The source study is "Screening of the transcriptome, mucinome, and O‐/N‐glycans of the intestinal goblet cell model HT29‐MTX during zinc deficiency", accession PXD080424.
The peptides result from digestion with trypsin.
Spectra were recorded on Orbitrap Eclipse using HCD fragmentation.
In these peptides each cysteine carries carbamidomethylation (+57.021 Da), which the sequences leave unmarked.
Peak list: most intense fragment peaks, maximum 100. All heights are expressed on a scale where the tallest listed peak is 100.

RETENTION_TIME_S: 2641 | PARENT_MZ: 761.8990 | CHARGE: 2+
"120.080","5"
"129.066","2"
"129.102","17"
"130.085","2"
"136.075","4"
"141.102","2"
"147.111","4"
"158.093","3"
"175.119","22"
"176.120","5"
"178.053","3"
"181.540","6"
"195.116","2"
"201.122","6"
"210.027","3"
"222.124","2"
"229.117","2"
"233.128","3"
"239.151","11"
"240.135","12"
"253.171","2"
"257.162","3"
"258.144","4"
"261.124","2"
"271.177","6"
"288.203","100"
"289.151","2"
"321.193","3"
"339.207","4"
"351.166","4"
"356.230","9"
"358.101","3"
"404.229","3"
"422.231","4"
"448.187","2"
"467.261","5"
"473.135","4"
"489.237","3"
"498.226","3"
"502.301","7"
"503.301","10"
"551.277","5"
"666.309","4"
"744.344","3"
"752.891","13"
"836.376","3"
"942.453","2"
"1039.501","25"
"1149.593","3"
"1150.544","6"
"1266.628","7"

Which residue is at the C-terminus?
The residue is lysine (K).

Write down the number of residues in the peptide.
Residue count: 12.

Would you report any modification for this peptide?
No, none.

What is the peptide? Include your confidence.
{"QKVQPYLDEFQK": 0.99}

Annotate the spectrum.
147.11 y1, 422.23 y3, 551.28 y4, 666.31 y5, 942.45 y7, 1039.50 y8, 1266.63 y10, 257.16 b2, 356.23 b3, 129.10 y1-H2O, 130.09 y1-NH3, 258.14 y2-NH3, 404.23 y3-H2O, 1150.54 y9-NH3, 239.15 b2-H2O, 240.14 b2-NH3, 339.21 b3-NH3, 467.26 b4-NH3, 752.89 p-H2O++, 120.08 F immonium, 136.08 Y immonium